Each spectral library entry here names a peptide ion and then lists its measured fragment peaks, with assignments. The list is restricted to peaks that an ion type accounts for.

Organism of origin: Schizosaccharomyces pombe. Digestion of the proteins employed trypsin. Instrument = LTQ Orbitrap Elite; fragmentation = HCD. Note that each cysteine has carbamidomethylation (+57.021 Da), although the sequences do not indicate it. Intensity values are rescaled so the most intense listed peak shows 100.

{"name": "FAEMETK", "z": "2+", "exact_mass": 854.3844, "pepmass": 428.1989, "mz": [120.080, 129.102, 130.086, 147.113, 191.118, 201.087, 219.112, 230.149, 243.081, 248.160, 261.090, 332.127, 348.154, 354.665, 359.193, 372.124, 377.203, 390.132, 419.193, 461.171, 508.243, 619.275, 637.285, 690.306, 708.322], "intensity": [100, 2, 1, 3, 50, 2, 31, 2, 1, 16, 2, 1, 4, 1, 4, 1, 5, 2, 1, 1, 17, 11, 68, 2, 74], "ann": ["immonium F", "y1-H2O", "y1-NH3", "y1", "a2", "AE internal", "b2", "y2-H2O", "EM-H2O internal", "y2", "EM internal", "AEM internal", "b3", "y6++", "y3-H2O", "EME-H2O internal", "y3", "EME internal", "parent-H2O++", "AEME internal", "y4", "y5-H2O", "y5", "y6-H2O", "y6"]}
How sure: confident, 99%

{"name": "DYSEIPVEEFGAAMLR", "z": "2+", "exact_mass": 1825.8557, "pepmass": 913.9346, "mz": [136.077, 175.120, 217.083, 251.102, 279.097, 312.155, 330.163, 348.120, 366.128, 380.145, 467.180, 477.161, 495.172, 580.262, 590.246, 608.254, 610.309, 618.342, 666.857, 765.412, 894.449, 1023.491, 1122.542, 1201.602, 1219.612, 1332.682, 1461.764], "intensity": [1, 1, 5, 6, 10, 1, 6, 4, 5, 2, 2, 22, 28, 6, 5, 9, 16, 3, 3, 3, 3, 6, 2, 2, 100, 5, 2], "ann": ["immonium Y", "y1", "SE internal", "a2", "b2", "SEI-H2O internal", "SEI internal", "b3-H2O", "b3", "YSE internal", "a4", "b4-H2O", "b4", "a5", "b5-H2O", "b5", "y11++", "y6", "y12++", "y7", "y8", "y9", "y10", "y11-H2O", "y11", "y12", "y13"]}
How sure: confident, 99%